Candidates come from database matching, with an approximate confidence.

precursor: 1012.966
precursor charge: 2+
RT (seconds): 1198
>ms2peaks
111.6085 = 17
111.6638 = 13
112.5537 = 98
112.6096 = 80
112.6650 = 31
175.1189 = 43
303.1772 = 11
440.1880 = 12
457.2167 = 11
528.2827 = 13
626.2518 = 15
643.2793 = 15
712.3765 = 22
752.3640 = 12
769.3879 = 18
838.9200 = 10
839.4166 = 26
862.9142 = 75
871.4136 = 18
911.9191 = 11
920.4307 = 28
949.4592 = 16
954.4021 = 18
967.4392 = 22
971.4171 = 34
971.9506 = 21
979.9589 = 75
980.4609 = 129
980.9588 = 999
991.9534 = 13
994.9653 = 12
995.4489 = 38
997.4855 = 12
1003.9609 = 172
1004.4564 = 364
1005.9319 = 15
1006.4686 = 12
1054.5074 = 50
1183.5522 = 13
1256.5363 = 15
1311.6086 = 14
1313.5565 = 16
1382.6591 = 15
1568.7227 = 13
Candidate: QGDRGEAGAQ(+0.98)GPMGPSGPAGAR (secure)
PTMs: deamidation on Q10
Bonds covered: 13 of 21
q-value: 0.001
From protein: Collagen alpha-1(II) chain (COL2A1, P02458)
Residues: 1085-1106
Taxon: Homo sapiens
Observed mass: 2023.917 Da
Peak annotations: 175.1189 [y(1)], 303.1772 [y(3)], 440.1880 [b(4)-NH3], 457.2167 [b(4)], 528.2827 [y(6)], 626.2518 [b(6)-NH3], 643.2793 [b(6)], 712.3765 [y(8)], 752.3640 [y(9)-NH3], 769.3879 [y(9)], 862.9142 [y(19)++], 911.9191 [y(20)-NH3++], 920.4307 [y(20)++], 954.4021 [b(10)-NH3], 971.4171 [b(10)], 980.4609 [y(11)-NH3], 997.4855 [y(11)], 1003.9609 [precursor-H2O++], 1004.4564 [precursor-NH3++], 1054.5074 [y(12)], 1183.5522 [y(13)], 1256.5363 [b(13)], 1311.6086 [y(15)], 1313.5565 [b(14)], 1382.6591 [y(16)], 1568.7227 [y(18)]

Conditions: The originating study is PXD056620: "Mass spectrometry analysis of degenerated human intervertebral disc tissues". Species sampled: Homo sapiens. Conditions of this sample: material: intervertebral disc; clinical group: degenerative disc disease. The proteins underwent trypsin digestion. Mass spectrometer: Q Exactive HF. Fragmentation method: HCD.